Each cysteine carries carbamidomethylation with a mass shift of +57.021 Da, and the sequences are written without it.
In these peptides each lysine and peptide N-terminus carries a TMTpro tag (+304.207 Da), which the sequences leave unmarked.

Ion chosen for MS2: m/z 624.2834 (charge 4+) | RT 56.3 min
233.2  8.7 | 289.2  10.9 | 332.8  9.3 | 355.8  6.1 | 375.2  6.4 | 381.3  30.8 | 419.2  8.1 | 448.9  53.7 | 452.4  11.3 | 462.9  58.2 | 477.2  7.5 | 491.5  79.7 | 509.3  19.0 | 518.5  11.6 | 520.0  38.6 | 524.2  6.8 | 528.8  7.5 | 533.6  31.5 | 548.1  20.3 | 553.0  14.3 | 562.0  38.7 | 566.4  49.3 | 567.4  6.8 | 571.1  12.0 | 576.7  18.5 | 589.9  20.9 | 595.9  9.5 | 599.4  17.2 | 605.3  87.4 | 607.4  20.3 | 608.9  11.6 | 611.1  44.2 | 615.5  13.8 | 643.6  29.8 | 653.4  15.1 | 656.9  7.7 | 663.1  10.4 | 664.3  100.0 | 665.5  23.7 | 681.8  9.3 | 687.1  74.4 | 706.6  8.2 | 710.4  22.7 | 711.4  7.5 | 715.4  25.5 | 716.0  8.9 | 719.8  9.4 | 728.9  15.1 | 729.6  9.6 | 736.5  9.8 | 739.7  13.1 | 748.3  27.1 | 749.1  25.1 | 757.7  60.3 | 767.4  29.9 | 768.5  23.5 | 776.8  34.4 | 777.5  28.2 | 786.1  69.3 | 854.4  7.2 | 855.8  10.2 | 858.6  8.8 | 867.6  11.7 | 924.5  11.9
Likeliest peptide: NMGGPYGGGNYGPGGSGGSGGYGGR
Estimated probability: 99%
Close rivals: none found
Modifications: only the fixed ones
Calculated monoisotopic mass: 2493.1052 Da
Precursor error: -0.3 ppm
Share of listed intensity explained: 42%
Measured neutral mass: 2493.104 Da
Peak labels:
664.3,b(4)
786.1,y(19)++
757.7,y(18)++
566.4,y(6)
562.0,y(14)++
533.6,y(13)++
767.4,y(9)
643.6,y(15)++
715.4,b(12)++
665.5,b(4) iso1
710.4,y(8)
607.4,b(3)
509.3,y(5)
728.9,y(17)++
653.4,y(7)
924.5,b(6)
867.6,y(20)++
452.4,y(4)
289.2,y(3)
706.6,b(12)-H2O++
419.2,b(1)
711.4,y(8) iso1
854.4,y(10)
524.2,y(13)-H2O++
567.4,y(6) iso1
355.8,y(8)++

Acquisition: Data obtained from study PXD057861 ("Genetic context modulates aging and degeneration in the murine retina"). The sample was taken from Mus musculus. Conditions of this sample: material: retina; mixed conditions: nine mouse strains at 4, 12 and 18 months, both sexes, plus pooled carrier channel. Protease: trypsin. For these measurements the instrument was Orbitrap Eclipse and fragmentation was done by CID. Fragment m/z values are accurate only to about 0.5.